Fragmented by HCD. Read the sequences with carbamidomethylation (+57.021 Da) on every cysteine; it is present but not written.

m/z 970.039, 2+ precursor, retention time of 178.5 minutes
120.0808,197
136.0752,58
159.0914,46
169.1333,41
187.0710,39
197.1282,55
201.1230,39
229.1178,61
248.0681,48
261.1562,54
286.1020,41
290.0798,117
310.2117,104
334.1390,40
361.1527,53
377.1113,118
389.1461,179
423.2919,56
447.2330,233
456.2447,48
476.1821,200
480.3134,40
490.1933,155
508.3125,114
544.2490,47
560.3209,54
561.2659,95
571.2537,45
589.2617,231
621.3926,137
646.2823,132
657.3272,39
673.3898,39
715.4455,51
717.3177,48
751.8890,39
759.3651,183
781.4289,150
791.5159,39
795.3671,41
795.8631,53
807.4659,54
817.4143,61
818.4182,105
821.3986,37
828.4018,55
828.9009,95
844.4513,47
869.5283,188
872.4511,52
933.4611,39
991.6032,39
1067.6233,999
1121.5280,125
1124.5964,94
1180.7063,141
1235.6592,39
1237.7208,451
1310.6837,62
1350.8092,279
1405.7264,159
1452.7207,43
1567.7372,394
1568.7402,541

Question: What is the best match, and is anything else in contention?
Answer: LSCEVIGIPTPVLIWNK
Probability: 99%

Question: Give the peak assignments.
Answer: 159.0914 (Imm-W), 169.1333 (internal PV-CO), 197.1282 (internal PV), 201.1230 (b2+), 229.1178 (internal EV), 248.0681 (internal SC), 261.1562 (y2+), 290.0798 (internal CE), 310.2117 (internal PVL), 361.1527 (b3+), 377.1113 (internal SCE), 389.1461 (internal CEV), 423.2919 (internal PVLI), 447.2330 (y3+), 476.1821 (internal SCEV), 490.1933 (b4+), 508.3125 (internal PTPVL), 560.3209 (y4+), 561.2659 (a5+), 571.2537 (b5-H2O+), 589.2617 (b5+), 621.3926 (internal PTPVLI), 673.3898 (y5+), 759.3651 (b7+), 844.4513 (a8+), 869.5283 (y7+), 872.4511 (b8+), 1067.6233 (y9+), 1180.7063 (y10+), 1237.7208 (y11+), 1350.8092 (y12+)

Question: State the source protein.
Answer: Insulin-like growth factor-binding protein 7 (IGFBP7, Q16270), residues 179 to 195.

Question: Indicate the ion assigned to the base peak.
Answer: m/z 1067.6233 is labelled y9+, which refers to the last 9 residues (PTPVLIWNK), charge 1+.